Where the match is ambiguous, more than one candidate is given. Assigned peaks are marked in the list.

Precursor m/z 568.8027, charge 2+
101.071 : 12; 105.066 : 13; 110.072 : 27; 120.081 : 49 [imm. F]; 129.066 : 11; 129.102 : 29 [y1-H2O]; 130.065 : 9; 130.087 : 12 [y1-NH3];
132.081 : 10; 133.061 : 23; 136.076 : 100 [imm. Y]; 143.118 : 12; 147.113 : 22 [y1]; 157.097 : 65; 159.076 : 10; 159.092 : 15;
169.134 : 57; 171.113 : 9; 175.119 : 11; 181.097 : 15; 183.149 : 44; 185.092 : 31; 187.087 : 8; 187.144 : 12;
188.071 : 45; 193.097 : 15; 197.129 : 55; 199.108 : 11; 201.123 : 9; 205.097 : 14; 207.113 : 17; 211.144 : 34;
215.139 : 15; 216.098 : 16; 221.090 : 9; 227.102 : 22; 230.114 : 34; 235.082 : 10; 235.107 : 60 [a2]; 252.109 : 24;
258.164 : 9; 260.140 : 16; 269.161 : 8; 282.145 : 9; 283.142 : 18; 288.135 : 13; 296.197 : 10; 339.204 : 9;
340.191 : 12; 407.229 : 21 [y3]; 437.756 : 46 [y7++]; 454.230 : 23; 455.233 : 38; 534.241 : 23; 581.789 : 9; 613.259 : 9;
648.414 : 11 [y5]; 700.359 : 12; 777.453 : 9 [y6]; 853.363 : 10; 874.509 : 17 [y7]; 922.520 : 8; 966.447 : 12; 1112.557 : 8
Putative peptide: DFPELKPYK
Probability: 0.80
Other possibilities: -
Neutral mass: 1135.591 Da

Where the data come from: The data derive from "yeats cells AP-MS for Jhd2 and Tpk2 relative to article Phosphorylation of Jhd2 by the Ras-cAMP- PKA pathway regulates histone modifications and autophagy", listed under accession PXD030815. Species of origin: Saccharomyces cerevisiae. The sample: material: affinity-purified protein complexes from cell lysate; medium: YPD rich medium; time: grown to OD600 1.0; extract: anti-FLAG or IgG bead affinity purification, on-bead trypsin digest. The protease here was trypsin. Recorded with HCD fragmentation (instrument: Q Exactive HF).